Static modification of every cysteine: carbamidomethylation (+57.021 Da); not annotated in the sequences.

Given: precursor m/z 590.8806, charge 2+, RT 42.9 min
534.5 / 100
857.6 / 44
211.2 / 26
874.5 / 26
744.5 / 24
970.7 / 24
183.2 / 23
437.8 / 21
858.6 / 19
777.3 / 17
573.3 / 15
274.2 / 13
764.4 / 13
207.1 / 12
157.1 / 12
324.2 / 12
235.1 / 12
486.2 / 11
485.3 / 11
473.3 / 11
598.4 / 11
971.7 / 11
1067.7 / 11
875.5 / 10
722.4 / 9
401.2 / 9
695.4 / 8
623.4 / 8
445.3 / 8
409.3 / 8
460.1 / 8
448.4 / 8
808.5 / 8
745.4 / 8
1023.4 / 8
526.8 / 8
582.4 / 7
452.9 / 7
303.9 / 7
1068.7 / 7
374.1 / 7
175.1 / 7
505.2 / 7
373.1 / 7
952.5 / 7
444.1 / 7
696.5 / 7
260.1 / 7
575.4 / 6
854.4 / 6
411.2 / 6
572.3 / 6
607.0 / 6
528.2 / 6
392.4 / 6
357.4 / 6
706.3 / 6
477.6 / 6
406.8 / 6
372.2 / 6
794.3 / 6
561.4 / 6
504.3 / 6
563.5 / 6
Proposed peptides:
1. LPLIEEIILK	secure
Modified residues: none | Formula: C57H101N11O15 | Calculated mass: 1179.7479 Da | Precursor mass error: -1.0 ppm | Matched intensity: 47% | Precursor neutral mass: 1179.747 Da | Order taken from the database: L9-K10
Annotated peaks: a2 = 183.2; b2 = 211.2; y2 = 260.1; b3 = 324.2; a4 = 409.3; y4 or y8++ = 486.2; y9++ = 534.5; y5-NH3 = 598.4; b6 = 695.4; y6 = 744.5; y6 M+1 = 745.4; b7 = 808.5; y7 = 857.6; y7 M+1 = 858.6; y8 = 970.7; y8 M+1 = 971.7; y9 = 1067.7; y9 M+1 = 1068.7

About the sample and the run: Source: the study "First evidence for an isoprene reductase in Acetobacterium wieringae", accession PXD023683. Pooled cell aggregates bead-beaten, 30 kDa filter washed, FASP with DTT/iodoacetamide and trypsin; nanoLC C18 30 min gradient, Orbitrap Fusion Lumos positive ESI data-dependent acquisition, label-free. The peptides come from proteins digested with trypsin. Fragment spectra were generated by HCD and measured on Orbitrap Fusion Lumos. Expect fragment mass errors of up to 0.5 m/z.